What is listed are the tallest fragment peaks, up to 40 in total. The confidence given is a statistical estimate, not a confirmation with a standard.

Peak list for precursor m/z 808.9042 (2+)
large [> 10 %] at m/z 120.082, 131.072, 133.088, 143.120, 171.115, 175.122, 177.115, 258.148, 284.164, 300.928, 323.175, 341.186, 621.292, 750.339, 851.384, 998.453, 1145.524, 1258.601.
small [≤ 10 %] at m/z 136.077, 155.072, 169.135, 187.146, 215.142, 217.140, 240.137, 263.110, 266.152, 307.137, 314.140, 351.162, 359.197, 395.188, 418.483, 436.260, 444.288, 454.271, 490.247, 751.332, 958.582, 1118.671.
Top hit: GLSTLFFTEMWER (99%)
Mods: none
Chemical formula: C75H109N17O21S
Calculated monoisotopic mass: 1615.7705 Da
Precursor mass error: +14.5 ppm
Measured neutral mass: 1615.794 Da
Peak labels:
120.082  imm(F)
143.120  a2+
171.115  b2+
175.122  y1+
187.146  int. TL-CO
215.142  int. TL
240.137  b3-H2O+
258.148  b3+
341.186  b4-H2O+
359.197  b4+
454.271  b5-H2O+
490.247  y3+
621.292  y4+
750.339  y5+
851.384  y6+
998.453  y7+
1145.524  y8+
1258.601  y9+

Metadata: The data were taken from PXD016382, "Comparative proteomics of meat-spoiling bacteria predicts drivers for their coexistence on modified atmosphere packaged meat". The sample: material: bacterial cells; medium: meat simulation medium; time: exponential growth phase. Proteins were digested with trypsin. For these measurements the instrument was Q Exactive HF-X and fragmentation was done by HCD.